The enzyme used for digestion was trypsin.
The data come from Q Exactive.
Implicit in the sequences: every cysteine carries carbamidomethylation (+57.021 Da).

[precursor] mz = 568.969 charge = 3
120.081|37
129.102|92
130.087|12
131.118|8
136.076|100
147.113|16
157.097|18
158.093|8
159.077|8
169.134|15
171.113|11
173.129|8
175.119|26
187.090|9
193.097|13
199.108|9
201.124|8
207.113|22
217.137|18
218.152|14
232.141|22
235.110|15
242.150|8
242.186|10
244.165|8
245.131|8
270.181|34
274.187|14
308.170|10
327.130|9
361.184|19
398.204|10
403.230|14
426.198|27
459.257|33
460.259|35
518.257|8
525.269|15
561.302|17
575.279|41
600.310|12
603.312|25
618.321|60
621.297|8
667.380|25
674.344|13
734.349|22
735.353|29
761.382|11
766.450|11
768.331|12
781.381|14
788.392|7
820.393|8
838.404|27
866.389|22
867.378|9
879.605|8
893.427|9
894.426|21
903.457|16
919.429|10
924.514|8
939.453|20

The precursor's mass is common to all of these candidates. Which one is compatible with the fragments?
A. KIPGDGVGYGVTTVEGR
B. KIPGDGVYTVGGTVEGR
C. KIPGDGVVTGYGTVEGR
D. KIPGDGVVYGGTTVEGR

Select C (KIPGDGVVTGYGTVEGR). How many b and y ions does each candidate match? 7 for A, 8 for B, 13 for C and 9 for D.

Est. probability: 99%
Assignments: 136.08 = Imm-Y | 158.09 = y1-NH3 | 175.12 = y1 | 232.14 = y2 | 242.19 = b2 | 327.13 = int PGDG | 361.18 = y3 | 426.20 = int PGDGV | 460.26 = y4 | 525.27 = int PGDGVV | 561.30 = y5 | 600.31 = y6-H2O | 618.32 = y6 | 667.38 = b7 | 766.45 = b8 | 781.38 = y7 | 820.39 = y8-H2O | 838.40 = y8 | 924.51 = b10 | 939.45 = y9
Looks chimeric with: GVLMMGSPGTGK, 2+, precursor 567.79. Ions: 147.11 = y1 | 157.10 = b2 | 270.18 = b3 | 459.26 = y5 | 603.31 = y7 | 734.35 = y8